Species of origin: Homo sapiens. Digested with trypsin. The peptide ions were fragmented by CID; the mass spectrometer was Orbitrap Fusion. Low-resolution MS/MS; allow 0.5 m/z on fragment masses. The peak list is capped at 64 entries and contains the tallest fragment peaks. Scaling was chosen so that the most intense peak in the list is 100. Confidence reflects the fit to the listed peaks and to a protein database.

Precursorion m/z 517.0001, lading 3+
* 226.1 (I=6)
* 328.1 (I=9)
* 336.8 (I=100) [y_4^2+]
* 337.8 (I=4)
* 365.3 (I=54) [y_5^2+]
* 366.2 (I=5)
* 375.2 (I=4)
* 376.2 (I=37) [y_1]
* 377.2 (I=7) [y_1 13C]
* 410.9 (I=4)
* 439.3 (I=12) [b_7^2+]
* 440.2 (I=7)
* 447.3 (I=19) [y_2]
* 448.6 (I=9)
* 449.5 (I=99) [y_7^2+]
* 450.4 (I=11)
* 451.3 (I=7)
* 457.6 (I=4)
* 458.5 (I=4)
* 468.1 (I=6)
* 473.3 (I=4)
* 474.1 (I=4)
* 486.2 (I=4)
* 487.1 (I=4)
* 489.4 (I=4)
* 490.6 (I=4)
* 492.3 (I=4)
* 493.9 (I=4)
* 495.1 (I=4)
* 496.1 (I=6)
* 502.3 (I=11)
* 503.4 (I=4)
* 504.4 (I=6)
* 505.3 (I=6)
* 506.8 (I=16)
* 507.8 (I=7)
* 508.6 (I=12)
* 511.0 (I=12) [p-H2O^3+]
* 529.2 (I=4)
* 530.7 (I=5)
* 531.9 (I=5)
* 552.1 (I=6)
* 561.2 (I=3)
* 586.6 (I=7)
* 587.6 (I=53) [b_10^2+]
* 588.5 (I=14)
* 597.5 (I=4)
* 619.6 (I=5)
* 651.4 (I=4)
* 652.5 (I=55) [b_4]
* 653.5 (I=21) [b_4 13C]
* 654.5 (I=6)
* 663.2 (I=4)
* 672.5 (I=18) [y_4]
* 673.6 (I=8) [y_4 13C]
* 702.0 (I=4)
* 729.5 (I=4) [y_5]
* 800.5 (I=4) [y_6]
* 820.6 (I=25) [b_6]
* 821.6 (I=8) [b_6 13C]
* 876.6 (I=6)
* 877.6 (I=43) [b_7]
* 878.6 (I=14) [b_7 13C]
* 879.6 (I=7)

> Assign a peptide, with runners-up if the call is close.
[+229.1629]-LLPVPAGPQAK[+229.1629] [99%]

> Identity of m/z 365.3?
m/z 365.3: y_5^2+, the last 5 residues (GPQAK), charge 2+.